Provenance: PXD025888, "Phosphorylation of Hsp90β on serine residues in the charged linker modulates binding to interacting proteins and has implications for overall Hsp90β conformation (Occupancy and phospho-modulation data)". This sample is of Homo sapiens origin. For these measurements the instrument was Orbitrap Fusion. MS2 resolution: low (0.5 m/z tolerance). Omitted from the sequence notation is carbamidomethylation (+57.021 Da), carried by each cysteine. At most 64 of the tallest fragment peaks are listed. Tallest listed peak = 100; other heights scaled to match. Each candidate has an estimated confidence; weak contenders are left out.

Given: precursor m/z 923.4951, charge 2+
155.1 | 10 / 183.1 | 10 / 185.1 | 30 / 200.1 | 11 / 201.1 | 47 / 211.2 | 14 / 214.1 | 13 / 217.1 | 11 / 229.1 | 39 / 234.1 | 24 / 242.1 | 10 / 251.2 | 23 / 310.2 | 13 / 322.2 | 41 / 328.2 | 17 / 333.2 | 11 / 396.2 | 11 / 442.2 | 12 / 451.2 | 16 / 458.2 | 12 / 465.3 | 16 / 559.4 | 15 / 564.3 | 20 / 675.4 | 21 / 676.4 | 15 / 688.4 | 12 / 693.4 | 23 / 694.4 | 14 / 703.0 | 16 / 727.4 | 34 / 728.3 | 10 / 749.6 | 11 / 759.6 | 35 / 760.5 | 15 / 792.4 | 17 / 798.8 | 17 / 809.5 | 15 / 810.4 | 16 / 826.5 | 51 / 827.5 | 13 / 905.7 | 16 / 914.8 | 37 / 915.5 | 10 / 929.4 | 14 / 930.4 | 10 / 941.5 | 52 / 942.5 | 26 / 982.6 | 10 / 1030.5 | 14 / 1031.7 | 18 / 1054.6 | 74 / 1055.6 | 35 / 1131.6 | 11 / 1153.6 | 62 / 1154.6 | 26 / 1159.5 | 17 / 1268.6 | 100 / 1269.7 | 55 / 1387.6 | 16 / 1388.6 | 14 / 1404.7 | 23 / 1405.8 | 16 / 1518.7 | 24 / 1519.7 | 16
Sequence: EVVNK[+8.0142]DVLDVYIEHR[+10.0083]
Conf.: 99%
Formula: C69[13C]12H130N16[15N]6O26 | Theoretical neutral mass: 1844.9751 Da | Bonds covered: 13 of 14 | Protein match: DNA replication licensing factor MCM7 (MCM7, P33993) | Protein positions: 92-106 | Precursor neutral mass: 1844.976 Da | Order not shown by the fragments: E1-V2
Annotation: 185.1 [y1]; 201.1 [a2]; 211.2 [b2-H2O]; 229.1 [b2]; 310.2 [b3-H2O]; 322.2 [y2]; 328.2 [b3]; 442.2 [b4]; 451.2 [y3]; 564.3 [y4]; 675.4 [b6-H2O]; 693.4 [b6]; 703.0 [y11++]; 727.4 [y5]; 728.3 [y5 isotope]; 792.4 [b7]; 809.5 [y13++ or y6-NH3]; 826.5 [y6]; 827.5 [y6 isotope]; 914.8 [precursor-H2O++]; 941.5 [y7]; 942.5 [y7 isotope]; 1054.6 [y8]; 1055.6 [y8 isotope]; 1153.6 [y9]; 1154.6 [y9 isotope]; 1268.6 [y10]; 1269.7 [y10 isotope]; 1404.7 [y11]; 1405.8 [y11 isotope]; 1518.7 [y12]; 1519.7 [y12 isotope]